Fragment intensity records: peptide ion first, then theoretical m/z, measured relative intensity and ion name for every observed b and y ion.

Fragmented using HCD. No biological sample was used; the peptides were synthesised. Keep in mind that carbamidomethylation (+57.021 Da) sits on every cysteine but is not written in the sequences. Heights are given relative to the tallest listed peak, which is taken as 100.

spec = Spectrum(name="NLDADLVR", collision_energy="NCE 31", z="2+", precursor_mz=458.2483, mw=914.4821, mz_values=np.array([175.119,228.134,274.187,287.171,343.161,344.685,387.271,401.227,414.198,502.298,529.225,573.336,642.309,688.362,801.446]), intensity_values=np.array([16.93,21.67,5.02,1.79,3.67,0.46,20.45,2.16,0.50,9.53,0.62,28.12,0.45,100.00,6.16]), ann=["y1","b2","y2","y5++","b3","y6++","y3","y7++","b4","y4","b5","y5","b6","y6","y7"])

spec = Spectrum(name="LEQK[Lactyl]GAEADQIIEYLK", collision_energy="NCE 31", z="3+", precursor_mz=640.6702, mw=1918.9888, mz_values=np.array([147.113,243.134,260.197,286.158,333.197,350.187,371.193,414.709,423.260,453.768,511.282,546.800,552.303,571.309,611.322,628.330,665.387,675.351,684.854,699.367,775.409,778.471,887.449,899.447,903.960,906.529,1014.474,1021.556,1092.594,1142.532,1255.616,1549.811]), intensity_values=np.array([100.00,51.46,15.31,23.00,7.59,5.04,18.44,11.78,25.59,1.38,24.05,58.98,30.03,14.49,6.20,23.68,47.66,2.35,2.05,21.66,6.85,39.87,9.89,3.41,1.03,16.35,1.49,11.21,55.86,1.64,0.86,2.24]), ann=["y1","b2","y2","b4++","y5++","b6++","b3","b7++","y3","y7++","y8++","y9++","y4","b4","y10++","b5","y5","y12++","b12++","b6","y13++","y6","b15++","b8","y15++","y7","b9","y8","y9","b10","b11","y13"])

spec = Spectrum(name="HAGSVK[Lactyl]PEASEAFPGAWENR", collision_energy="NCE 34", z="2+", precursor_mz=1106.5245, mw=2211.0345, mz_values=np.array([175.119,209.103,266.125,289.162,353.157,452.225,604.284,652.341,829.395,976.464,1047.501,1236.585,1263.575,1334.612,1463.655,1560.708,1760.824]), intensity_values=np.array([25.22,78.56,10.81,16.54,18.73,22.30,7.13,49.39,45.65,8.58,17.37,4.26,15.91,19.48,4.79,100.00,19.79]), ann=["y1","b2","b3","y2","b4","b5","y4","b6","y7","y8","y9","b12","y11","y12","y13","y14","y15"])

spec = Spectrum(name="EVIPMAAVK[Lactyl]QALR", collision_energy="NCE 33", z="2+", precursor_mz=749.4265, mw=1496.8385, mz_values=np.array([175.119,229.118,288.203,342.202,359.240,393.745,439.255,464.782,487.299,530.303,578.829,635.371,641.333,687.415,712.370,786.483,857.520,928.557,1059.598,1139.613,1156.651,1269.735]), intensity_values=np.array([7.91,38.67,3.47,2.02,2.71,0.89,0.81,0.47,6.79,1.15,22.25,2.01,0.67,16.94,0.30,17.08,27.76,46.34,20.78,2.47,100.00,3.45]), ann=["y1","b2","y2","b3","y3","y6++","b4","y8++","y4","y9++","y10++","y11++","b6","y5","b7","y6","y7","y8","y9","b10","y10","y11"])

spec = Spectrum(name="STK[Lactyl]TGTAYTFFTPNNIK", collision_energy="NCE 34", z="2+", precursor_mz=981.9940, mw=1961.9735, mz_values=np.array([147.113,189.087,260.197,374.240,389.203,488.283,490.251,541.287,547.272,585.336,648.320,686.383,719.357,833.452,980.520,983.468,1081.568,1244.631,1315.668,1416.716,1473.737,1574.785]), intensity_values=np.array([9.45,2.92,6.09,10.49,12.08,5.93,5.31,1.05,1.21,100.00,1.58,28.88,0.87,14.26,11.40,4.24,16.42,14.25,9.93,3.71,8.26,7.26]), ann=["y1","b2","y2","y3","b3","y4","b4","y9++","b5","y5","b6","y6","b7","y7","y8","b9","y9","y10","y11","y12","y13","y14"])

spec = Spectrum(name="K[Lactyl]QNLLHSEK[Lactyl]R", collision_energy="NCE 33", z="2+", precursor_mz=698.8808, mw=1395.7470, mz_values=np.array([175.119,329.182,364.688,375.235,443.225,504.278,534.793,556.309,591.310,598.823,669.393,728.369,806.452,841.453,893.484,954.537,1022.527,1068.580,1196.638,1222.643]), intensity_values=np.array([25.02,43.04,2.82,29.71,31.25,9.62,9.73,27.88,52.00,6.72,4.66,100.00,7.04,70.36,4.59,30.54,6.63,73.19,12.46,5.08]), ann=["y1","b2","y5++","y2","b3","y3","y8++","b4","y4","y9++","b5","y5","b6","y6","b7","y7","b8","y8","y9","b9"])

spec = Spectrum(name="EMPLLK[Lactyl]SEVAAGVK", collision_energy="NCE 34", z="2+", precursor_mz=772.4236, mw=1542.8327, mz_values=np.array([147.113,246.181,261.090,303.203,358.143,374.240,445.277,471.227,537.314,544.345,642.382,673.388,760.420,960.536,1073.620,1186.704,1283.757]), intensity_values=np.array([39.92,8.37,25.07,17.66,5.71,25.46,22.58,6.05,14.22,16.72,63.43,17.82,95.65,100.00,91.55,24.57,34.96]), ann=["y1","y2","b2","y3","b3","y4","y5","b4","y10++","y6","y12++","y7","y8","y9","y10","y11","y12"])

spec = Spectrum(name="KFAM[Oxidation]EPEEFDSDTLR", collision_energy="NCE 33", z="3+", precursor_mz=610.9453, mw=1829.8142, mz_values=np.array([175.119,288.203,389.251,504.278,563.250,591.310,604.775,706.337,849.381,853.405,1208.543]), intensity_values=np.array([49.34,29.64,62.79,47.24,23.66,100.00,41.06,85.30,13.02,59.42,37.35]), ann=["y1","y2","y3","y4","b9++","y5","y10++","y6","b7","y7","y10"])

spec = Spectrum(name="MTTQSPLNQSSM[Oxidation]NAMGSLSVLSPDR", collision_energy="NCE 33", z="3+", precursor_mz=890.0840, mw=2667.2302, mz_values=np.array([175.119,233.095,387.199,474.231,549.234,587.315,686.383,773.415,886.499,973.531,1001.472,1030.553,1161.593,1232.630]), intensity_values=np.array([100.00,19.62,34.18,66.65,16.08,44.92,21.83,66.06,14.97,19.38,15.73,89.26,62.94,11.54]), ann=["y1","b2","y3","y4","b5","y5","y6","y7","y8","y9","b9","y10","y11","y12"])

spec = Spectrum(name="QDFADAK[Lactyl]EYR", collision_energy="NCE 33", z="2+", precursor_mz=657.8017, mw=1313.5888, mz_values=np.array([175.119,244.093,338.182,467.225,593.772,738.378,853.405,924.442,1071.510,1186.537]), intensity_values=np.array([100.00,12.61,18.31,34.30,86.13,25.51,30.49,16.42,18.19,16.05]), ann=["y1","b2","y2","y3","y9++","y5","y6","y7","y8","y9"])

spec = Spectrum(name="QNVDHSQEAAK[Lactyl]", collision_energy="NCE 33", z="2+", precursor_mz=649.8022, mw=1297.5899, mz_values=np.array([110.071,219.134,243.109,342.177,469.702,490.251,618.309,681.295,938.396]), intensity_values=np.array([5.32,100.00,1.73,1.73,3.56,4.19,3.85,2.41,3.54]), ann=["imm H","y1","b2","b3","b8++","y4","y5","b6","b8"])

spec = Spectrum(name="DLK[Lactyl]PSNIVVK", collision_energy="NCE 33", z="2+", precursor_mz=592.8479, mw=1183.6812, mz_values=np.array([147.113,229.118,246.181,345.250,378.734,429.234,458.334,478.792,572.377,659.409,756.461,840.446,956.578]), intensity_values=np.array([7.58,8.60,5.52,6.28,3.06,29.52,1.83,11.29,2.13,5.02,100.00,0.73,10.56]), ann=["y1","b2","y2","y3","y7++","b3","y4","y8++","y5","y6","y7","b7","y8"])

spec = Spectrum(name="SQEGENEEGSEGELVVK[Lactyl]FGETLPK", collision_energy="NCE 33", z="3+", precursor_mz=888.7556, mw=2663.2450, mz_values=np.array([147.113,216.098,244.166,345.140,357.250,458.297,496.277,531.205,644.361,774.290,791.430,903.333,991.546,1090.614,1189.683,1233.450,1362.493]), intensity_values=np.array([31.40,25.49,100.00,6.29,12.89,14.31,12.26,12.12,32.98,8.59,52.39,8.68,46.92,40.55,16.14,8.58,25.54]), ann=["y1","b2","y2","b3","y3","y4","y8++","b5","y6","b7","y7","b8","y8","y9","y10","b12","b13"])